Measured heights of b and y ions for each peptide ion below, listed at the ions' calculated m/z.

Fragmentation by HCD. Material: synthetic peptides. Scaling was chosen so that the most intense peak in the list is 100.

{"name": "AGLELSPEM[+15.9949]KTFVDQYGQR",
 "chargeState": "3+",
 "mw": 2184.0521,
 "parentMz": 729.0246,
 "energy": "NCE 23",
 "Mz": [175.119, 242.150, 326.164, 360.199, 371.193, 383.678, 433.212, 484.277, 506.746, 523.262, 571.309, 587.295, 651.321, 660.829, 710.363, 759.356, 766.348, 767.877, 807.883, 831.906, 851.399, 865.416, 907.941, 913.438, 972.462, 1012.485],
 "ab": [3, 14, 3, 8, 25, 3, 3, 18, 3, 11, 15, 8, 11, 3, 8, 3, 28, 3, 100, 3, 97, 25, 52, 3, 30, 8],
 "annotation": ["y(1)", "b(3)", "y(5)²⁺", "y(3)", "b(4)", "y(6)²⁺", "y(7)²⁺", "b(5)", "y(8)²⁺", "y(4)", "b(6)", "b(11)²⁺", "y(5)", "b(12)²⁺", "b(13)²⁺", "y(12)²⁺", "y(6)", "b(14)²⁺", "y(13)²⁺", "b(15)²⁺", "y(14)²⁺", "y(7)", "y(15)²⁺", "b(16)²⁺", "y(16)²⁺", "y(8)"]}

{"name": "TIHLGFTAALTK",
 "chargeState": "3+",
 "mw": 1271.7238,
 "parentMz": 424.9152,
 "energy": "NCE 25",
 "Mz": [147.113, 181.126, 215.139, 216.644, 248.160, 252.163, 261.655, 302.687, 335.190, 352.198, 361.245, 376.221, 385.713, 421.232, 432.282, 456.751, 465.282, 503.319, 522.303, 529.803, 586.345, 604.366, 669.372, 751.435, 770.420, 808.456, 841.457, 912.494, 921.540],
 "ab": [14, 1, 9, 7, 42, 9, 2, 14, 4, 19, 42, 4, 11, 4, 100, 1, 9, 91, 25, 10, 8, 33, 30, 2, 12, 4, 5, 3, 2],
 "annotation": ["y(1)", "y(3)²⁺", "b(2)", "y(4)²⁺", "y(2)", "y(5)²⁺", "b(5)²⁺", "y(6)²⁺", "b(6)²⁺", "b(3)", "y(3)", "y(7)²⁺", "b(7)²⁺", "b(8)²⁺", "y(4)", "b(9)²⁺", "b(4)", "y(5)", "b(5)", "y(10)²⁺", "y(11)²⁺", "y(6)", "b(6)", "y(7)", "b(7)", "y(8)", "b(8)", "b(9)", "y(9)"]}

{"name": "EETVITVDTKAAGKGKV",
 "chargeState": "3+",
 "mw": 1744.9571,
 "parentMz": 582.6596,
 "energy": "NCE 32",
 "Mz": [246.181, 259.092, 303.203, 360.140, 379.748, 430.272, 431.298, 459.209, 487.785, 537.319, 559.356, 587.843, 630.393, 644.385, 693.919, 744.443, 758.488, 859.536, 974.563, 1073.631, 1174.679, 1287.763],
 "ab": [4, 20, 11, 7, 3, 16, 2, 2, 18, 26, 10, 100, 19, 100, 16, 21, 6, 9, 15, 7, 6, 2],
 "annotation": ["y(2)", "b(2)", "y(3)", "b(3)", "y(8)²⁺", "y(9)²⁺", "y(4)", "b(4)", "y(10)²⁺", "y(11)²⁺", "y(6)", "y(12)²⁺", "y(7)", "y(13)²⁺", "y(14)²⁺", "y(15)²⁺", "y(8)", "y(9)", "y(10)", "y(11)", "y(12)", "y(13)"]}

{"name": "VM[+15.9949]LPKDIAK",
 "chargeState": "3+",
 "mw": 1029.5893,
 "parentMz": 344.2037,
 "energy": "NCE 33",
 "Mz": [147.113, 218.150, 247.111, 287.682, 331.234, 336.208, 350.689, 360.195, 392.750, 446.261, 457.248, 466.268, 574.356, 671.409, 700.370, 784.493],
 "ab": [67, 61, 38, 2, 30, 49, 1, 10, 4, 45, 2, 3, 28, 100, 4, 4],
 "annotation": ["y(1)", "y(2)", "b(2)", "y(5)²⁺", "y(3)", "y(6)²⁺", "b(6)²⁺", "b(3)", "y(7)²⁺", "y(4)", "b(4)", "y(8)²⁺", "y(5)", "y(6)", "b(6)", "y(7)"]}

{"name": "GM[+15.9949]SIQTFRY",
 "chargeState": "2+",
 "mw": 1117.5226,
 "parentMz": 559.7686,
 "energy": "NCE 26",
 "Mz": [182.081, 205.064, 292.096, 338.182, 357.682, 405.180, 469.232, 485.251, 531.258, 533.239, 586.298, 634.286, 714.357, 781.355, 827.441, 914.473],
 "ab": [6, 36, 25, 12, 2, 6, 7, 15, 5, 3, 43, 1, 92, 1, 25, 100],
 "annotation": ["y(1)", "b(2)", "b(3)", "y(2)", "y(5)²⁺", "b(4)", "b(8)²⁺", "y(3)", "y(8)²⁺", "b(5)", "y(4)", "b(6)", "y(5)", "b(7)", "y(6)", "y(7)"]}

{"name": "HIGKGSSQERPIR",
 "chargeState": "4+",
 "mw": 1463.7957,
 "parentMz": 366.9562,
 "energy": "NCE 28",
 "Mz": [175.119, 193.132, 218.637, 247.148, 251.150, 266.824, 271.182, 288.203, 290.664, 308.172, 335.703, 360.856, 385.256, 386.551, 399.733, 405.558, 436.267, 443.249, 462.730, 486.765, 515.275, 579.323, 607.834],
 "ab": [15, 2, 4, 6, 26, 2, 9, 3, 3, 9, 6, 6, 14, 3, 13, 22, 4, 68, 2, 43, 100, 6, 26],
 "annotation": ["y(1)", "y(3)²⁺", "b(4)²⁺", "b(5)²⁺", "b(2)", "y(6)³⁺", "y(4)²⁺", "y(2)", "b(6)²⁺", "b(3)", "y(5)²⁺", "b(10)³⁺", "y(3)", "y(10)³⁺", "y(6)²⁺", "y(11)³⁺", "b(4)", "y(7)²⁺", "b(9)²⁺", "y(8)²⁺", "y(9)²⁺", "y(10)²⁺", "y(11)²⁺"]}

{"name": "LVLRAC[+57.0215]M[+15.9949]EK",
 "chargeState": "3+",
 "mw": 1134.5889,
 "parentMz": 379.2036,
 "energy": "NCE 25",
 "Mz": [147.113, 213.160, 276.155, 405.683, 430.728, 462.225, 511.760, 654.259],
 "ab": [5, 6, 1, 2, 18, 100, 68, 2],
 "annotation": ["y(1)", "b(2)", "y(2)", "y(6)²⁺", "b(7)²⁺", "y(7)²⁺", "y(8)²⁺", "y(5)"]}

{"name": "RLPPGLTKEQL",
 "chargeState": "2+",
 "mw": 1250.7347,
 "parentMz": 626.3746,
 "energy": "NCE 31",
 "Mz": [132.102, 260.160, 270.192, 367.245, 496.798, 517.298, 521.319, 560.827, 618.346, 634.404, 735.451, 863.546, 885.504, 982.557, 992.589],
 "ab": [15, 35, 80, 10, 95, 15, 20, 95, 35, 80, 100, 90, 15, 40, 85],
 "annotation": ["y(1)", "y(2)", "b(2)", "b(3)", "b(9)²⁺", "y(4)", "b(5)", "b(10)²⁺", "y(5)", "b(6)", "b(7)", "b(8)", "y(8)", "y(9)", "b(9)"]}

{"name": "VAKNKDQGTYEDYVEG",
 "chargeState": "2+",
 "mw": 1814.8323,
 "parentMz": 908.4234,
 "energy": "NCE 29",
 "Mz": [171.113, 205.082, 304.150, 413.251, 467.214, 541.346, 617.807, 656.373, 675.320, 756.852, 784.431, 806.386, 841.453, 870.907, 942.500, 1105.564, 1234.606, 1349.633, 1512.697, 1611.765],
 "ab": [19, 15, 10, 10, 7, 12, 12, 29, 100, 81, 19, 46, 5, 34, 22, 17, 17, 25, 24, 10],
 "annotation": ["b(2)", "y(2)", "y(3)", "b(4)", "y(4)", "b(5)", "b(11)²⁺", "b(6)", "b(12)²⁺", "b(13)²⁺", "b(7)", "b(14)²⁺", "b(8)", "b(15)²⁺", "b(9)", "b(10)", "b(11)", "b(12)", "b(13)", "b(14)"]}

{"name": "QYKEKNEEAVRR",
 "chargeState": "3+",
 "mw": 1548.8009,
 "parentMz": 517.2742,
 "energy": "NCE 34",
 "Mz": [175.119, 251.166, 292.129, 315.688, 380.209, 430.288, 437.230, 501.278, 565.799, 629.847, 688.352, 711.378, 873.454],
 "ab": [35, 20, 4, 24, 5, 3, 23, 68, 95, 100, 7, 21, 2],
 "annotation": ["y(1)", "y(4)²⁺", "b(2)", "y(5)²⁺", "y(6)²⁺", "y(3)", "y(7)²⁺", "y(8)²⁺", "y(9)²⁺", "y(10)²⁺", "b(11)²⁺", "y(11)²⁺", "y(7)"]}

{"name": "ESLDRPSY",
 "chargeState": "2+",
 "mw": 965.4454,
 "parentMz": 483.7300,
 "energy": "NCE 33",
 "Mz": [182.081, 217.082, 269.113, 366.166, 375.693, 522.267, 601.294, 637.294, 750.378, 785.379, 837.410],
 "ab": [29, 6, 6, 17, 2, 36, 3, 100, 43, 2, 19],
 "annotation": ["y(1)", "b(2)", "y(2)", "y(3)", "y(6)²⁺", "y(4)", "b(5)", "y(5)", "y(6)", "b(7)", "y(7)"]}

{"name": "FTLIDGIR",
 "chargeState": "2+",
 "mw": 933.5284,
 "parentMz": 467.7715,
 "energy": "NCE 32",
 "Mz": [175.119, 249.123, 345.224, 362.207, 460.251, 573.336, 686.420, 787.467],
 "ab": [10, 25, 48, 3, 52, 69, 100, 30],
 "annotation": ["y(1)", "b(2)", "y(3)", "b(3)", "y(4)", "y(5)", "y(6)", "y(7)"]}

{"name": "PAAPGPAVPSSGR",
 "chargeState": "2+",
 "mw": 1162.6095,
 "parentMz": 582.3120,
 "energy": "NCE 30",
 "Mz": [169.097, 175.119, 240.134, 337.187, 385.711, 394.208, 414.222, 462.749, 498.267, 503.257, 562.298, 602.326, 661.367, 673.363, 770.416, 827.437, 924.490, 995.527, 1066.564],
 "ab": [52, 4, 64, 4, 23, 5, 5, 88, 37, 63, 2, 10, 4, 4, 22, 25, 100, 10, 6],
 "annotation": ["b(2)", "y(1)", "b(3)", "b(4)", "y(8)²⁺", "b(5)", "y(9)²⁺", "y(10)²⁺", "y(11)²⁺", "y(5)", "b(7)", "y(6)", "b(8)", "y(7)", "y(8)", "y(9)", "y(10)", "y(11)", "y(12)"]}